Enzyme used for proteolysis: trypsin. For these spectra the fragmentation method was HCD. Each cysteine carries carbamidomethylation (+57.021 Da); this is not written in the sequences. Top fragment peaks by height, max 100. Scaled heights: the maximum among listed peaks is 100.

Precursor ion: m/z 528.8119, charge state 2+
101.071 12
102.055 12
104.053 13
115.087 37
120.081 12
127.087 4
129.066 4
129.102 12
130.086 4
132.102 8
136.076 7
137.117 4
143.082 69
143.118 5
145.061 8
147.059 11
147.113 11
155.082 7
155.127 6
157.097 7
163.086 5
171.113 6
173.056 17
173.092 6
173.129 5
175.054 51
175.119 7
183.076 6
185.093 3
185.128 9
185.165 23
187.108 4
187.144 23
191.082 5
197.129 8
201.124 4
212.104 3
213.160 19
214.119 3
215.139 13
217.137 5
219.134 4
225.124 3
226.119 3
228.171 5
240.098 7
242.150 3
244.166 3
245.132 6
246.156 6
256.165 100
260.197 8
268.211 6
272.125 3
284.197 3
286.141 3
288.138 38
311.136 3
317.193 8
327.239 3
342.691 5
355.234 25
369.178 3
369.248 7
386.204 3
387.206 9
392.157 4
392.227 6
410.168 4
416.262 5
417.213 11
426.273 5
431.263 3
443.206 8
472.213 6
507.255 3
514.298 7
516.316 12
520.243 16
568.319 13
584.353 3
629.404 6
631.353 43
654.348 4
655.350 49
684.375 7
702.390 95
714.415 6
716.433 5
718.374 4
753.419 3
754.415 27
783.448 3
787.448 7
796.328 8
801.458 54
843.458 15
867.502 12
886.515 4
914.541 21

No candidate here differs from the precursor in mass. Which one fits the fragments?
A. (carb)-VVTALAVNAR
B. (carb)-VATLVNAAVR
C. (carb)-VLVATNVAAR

Answer C: (carb)-VLVATNVAAR.

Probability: 0.99
Assignments: y1+ at 175.119; y2+ at 246.156; y3+ at 317.193; y4+ at 416.262; y6+ at 631.353; y7+ at 702.390; y8+ at 801.458; y9+ at 914.541; b1+ at 143.082; b2+ at 256.165; b3+ at 355.234; b4+ at 426.273; y7-H2O+ at 684.375; y7-H2O++ at 342.691; y8-H2O+ at 783.448; y8-H2O++ at 392.227; a1+ at 115.087; a2+ at 228.171; a3+ at 327.239; internal VA-CO at 143.118; internal AT-H2O at 155.082; internal VA at 171.113; internal AT at 173.092; internal LV-CO at 185.165; internal LV at 213.160; internal NV at 214.119; internal VAA at 242.150; internal LVA at 284.197; internal VATN at 386.204